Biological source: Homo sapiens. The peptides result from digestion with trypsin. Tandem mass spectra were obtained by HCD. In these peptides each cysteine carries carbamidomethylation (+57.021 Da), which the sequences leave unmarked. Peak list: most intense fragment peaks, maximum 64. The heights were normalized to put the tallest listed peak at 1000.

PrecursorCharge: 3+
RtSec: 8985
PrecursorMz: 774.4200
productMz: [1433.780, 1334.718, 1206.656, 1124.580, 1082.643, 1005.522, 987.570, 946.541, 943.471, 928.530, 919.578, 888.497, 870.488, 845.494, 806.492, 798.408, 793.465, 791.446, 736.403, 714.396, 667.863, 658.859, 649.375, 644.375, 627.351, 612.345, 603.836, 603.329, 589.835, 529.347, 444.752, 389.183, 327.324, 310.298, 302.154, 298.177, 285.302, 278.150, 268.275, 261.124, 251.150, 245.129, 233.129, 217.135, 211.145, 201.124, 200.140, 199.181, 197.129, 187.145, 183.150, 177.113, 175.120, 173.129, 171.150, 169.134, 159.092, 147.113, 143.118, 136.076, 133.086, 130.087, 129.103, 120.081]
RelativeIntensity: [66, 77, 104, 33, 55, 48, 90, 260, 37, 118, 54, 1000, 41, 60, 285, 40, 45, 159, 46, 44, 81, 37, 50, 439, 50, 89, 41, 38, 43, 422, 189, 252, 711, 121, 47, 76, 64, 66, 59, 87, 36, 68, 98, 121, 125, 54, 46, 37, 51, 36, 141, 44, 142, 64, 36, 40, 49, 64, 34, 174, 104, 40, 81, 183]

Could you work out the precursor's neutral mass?
The calculation (m/z − 1.00728) × 3 returns 2320.238 Da.

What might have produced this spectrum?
{"PLSPLHSLTPYQVPFN(+0.98)AVALR": "fairly high, 90%"}

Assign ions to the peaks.
120.081 = F immonium, 136.076 = Y immonium, 169.134 = internal VP-CO, 173.129 = internal LS-CO, 175.120 = y1, 183.150 = a2, 197.129 = internal VP, 201.124 = internal LS, 211.145 = b2, 217.135 = internal PF-CO, 233.129 = internal PY-CO, 245.129 = internal PF, 251.150 = internal LH, 261.124 = internal PY, 298.177 = b3, 389.183 = internal PYQ, 444.752 = y8^2, 529.347 = y5, 603.836 = b11^2, 644.375 = y6, 658.859 = b12-H2O^2, 667.863 = b12^2, 714.396 = b7-H2O, 791.446 = y7, 845.494 = b8, 888.497 = y8, 928.530 = b9-H2O, 946.541 = b9, 987.570 = y9, 1206.656 = b11, 1334.718 = b12, 1433.780 = b13

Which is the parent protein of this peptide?
Polynucleotide 5'-hydroxyl-kinase NOL9 (NOL9, Q5SY16), residues 538 to 558.

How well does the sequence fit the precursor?
Computed m/z 774.4266, giving -8.5 ppm error.

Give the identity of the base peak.
m/z 888.497 is identified as y8, representing the last 8 residues (PFNAVALR), charge 1+.